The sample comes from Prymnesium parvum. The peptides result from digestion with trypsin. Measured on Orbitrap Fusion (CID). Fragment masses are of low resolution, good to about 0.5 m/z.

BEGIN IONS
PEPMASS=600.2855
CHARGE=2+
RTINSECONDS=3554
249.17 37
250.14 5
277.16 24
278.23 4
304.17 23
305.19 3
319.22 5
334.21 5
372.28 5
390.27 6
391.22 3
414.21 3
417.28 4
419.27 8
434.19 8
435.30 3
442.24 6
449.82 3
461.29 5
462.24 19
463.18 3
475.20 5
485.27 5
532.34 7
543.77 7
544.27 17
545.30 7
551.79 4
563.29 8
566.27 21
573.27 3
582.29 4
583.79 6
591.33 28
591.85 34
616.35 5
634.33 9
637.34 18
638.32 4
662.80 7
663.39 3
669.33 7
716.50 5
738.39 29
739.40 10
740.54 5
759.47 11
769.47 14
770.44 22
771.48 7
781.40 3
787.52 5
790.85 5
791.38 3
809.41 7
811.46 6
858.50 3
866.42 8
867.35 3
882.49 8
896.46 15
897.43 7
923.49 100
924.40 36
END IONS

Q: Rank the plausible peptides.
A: LYGGATAFDER (confidence 0.99)

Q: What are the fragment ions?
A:
y_9+: 923.49
a_2+: 249.17
y_9+ M+1: 924.40
y_6+: 738.39
p-H2O++: 591.33
b_2+: 277.16
y_2+: 304.17
y_4+: 566.27
b_5+: 462.24
y_5+: 637.34
b_9+: 896.46
y_6+ M+1: 739.40
b_7+: 634.33
y_8++ or a_5+: 434.19
y_8+: 866.42
y_3+: 419.27
b_6+: 563.29
y_7+: 809.41
b_9+ M+1: 897.43
y_10++: 543.77
b_7-H2O+: 616.35
b_3+: 334.21
y_5+ M+1: 638.32
b_4+: 391.22
y_7-H2O+: 791.38
b_8+: 781.40
y_8+ M+1: 867.35
b_5+ M+1: 463.18

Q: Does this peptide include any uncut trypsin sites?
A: Zero missed sites.

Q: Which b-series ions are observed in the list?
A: b2, b3, b4, b5, b6, b7, b8 and b9.